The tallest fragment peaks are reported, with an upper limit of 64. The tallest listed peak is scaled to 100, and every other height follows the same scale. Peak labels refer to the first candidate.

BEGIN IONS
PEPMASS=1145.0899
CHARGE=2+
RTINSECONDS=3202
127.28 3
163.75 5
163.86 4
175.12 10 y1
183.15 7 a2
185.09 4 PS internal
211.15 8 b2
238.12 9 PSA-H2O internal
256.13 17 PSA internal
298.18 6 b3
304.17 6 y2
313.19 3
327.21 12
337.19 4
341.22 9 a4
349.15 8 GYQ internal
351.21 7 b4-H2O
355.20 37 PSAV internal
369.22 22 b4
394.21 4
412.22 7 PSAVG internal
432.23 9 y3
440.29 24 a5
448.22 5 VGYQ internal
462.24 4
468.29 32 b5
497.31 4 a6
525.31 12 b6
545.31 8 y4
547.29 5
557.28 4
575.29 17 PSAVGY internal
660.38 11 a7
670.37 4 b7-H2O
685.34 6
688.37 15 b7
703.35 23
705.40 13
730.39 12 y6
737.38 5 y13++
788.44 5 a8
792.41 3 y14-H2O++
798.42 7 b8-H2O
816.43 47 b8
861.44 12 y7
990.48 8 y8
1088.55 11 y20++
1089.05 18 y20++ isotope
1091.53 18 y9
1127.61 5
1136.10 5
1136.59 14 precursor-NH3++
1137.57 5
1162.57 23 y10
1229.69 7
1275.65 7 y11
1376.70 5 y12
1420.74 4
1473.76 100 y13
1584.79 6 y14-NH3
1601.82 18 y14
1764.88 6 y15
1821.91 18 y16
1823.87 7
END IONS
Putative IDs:
#1 IPSAVGYQPTLATEMGQLQER (fairly high)
PTMs: none
Formula: C99H161N27O33S
Monoisotopic mass: 2288.1471 Da
Precursor error: +7.9 ppm
Intensity explained: 84%
Order not fixed by the main ion series: G16-Q17

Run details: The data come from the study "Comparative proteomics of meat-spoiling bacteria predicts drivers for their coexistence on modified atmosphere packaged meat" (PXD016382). Sample details: material: bacterial cells; medium: meat simulation medium; time: exponential growth phase. Proteins were subjected to digestion with trypsin. Setup: Q Exactive HF-X, HCD.